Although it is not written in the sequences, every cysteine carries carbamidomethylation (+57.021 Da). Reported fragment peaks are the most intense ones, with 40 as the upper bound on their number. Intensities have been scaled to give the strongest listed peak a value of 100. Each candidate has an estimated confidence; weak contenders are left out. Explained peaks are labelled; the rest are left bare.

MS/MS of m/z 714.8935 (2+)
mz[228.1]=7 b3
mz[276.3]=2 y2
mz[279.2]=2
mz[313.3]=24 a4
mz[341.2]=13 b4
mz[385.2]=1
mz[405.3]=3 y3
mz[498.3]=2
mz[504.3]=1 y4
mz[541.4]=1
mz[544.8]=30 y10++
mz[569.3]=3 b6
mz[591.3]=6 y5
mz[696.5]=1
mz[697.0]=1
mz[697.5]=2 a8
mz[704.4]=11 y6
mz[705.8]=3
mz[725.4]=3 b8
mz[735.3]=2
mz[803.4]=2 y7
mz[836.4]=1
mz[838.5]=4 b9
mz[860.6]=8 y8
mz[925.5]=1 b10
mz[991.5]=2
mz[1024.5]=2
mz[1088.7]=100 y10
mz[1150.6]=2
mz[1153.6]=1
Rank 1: LGGIPMGVISVETR
Confidence: very strong
Mods: none
Elemental formula: C62H109N17O19S
Monoisotopic mass: 1427.7806 Da
Precursor mass error: -5.7 ppm
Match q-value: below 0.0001
Protein match: Acetyl-CoA carboxylase (AB1Y20_014521, A0AB34IBJ9)
Stretches of unproven order: L1-G3, P5-M6, T13-R14

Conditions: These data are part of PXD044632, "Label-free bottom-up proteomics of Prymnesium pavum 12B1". The sample was obtained from Prymnesium parvum. Experimental condition: strain: 12B1; material: lyophilized cell pellet; extract: tryptic peptides (urea/SDS lysate). Enzyme: trypsin. Instrument: Orbitrap Fusion, CID. MS2 resolution: low (0.5 m/z tolerance).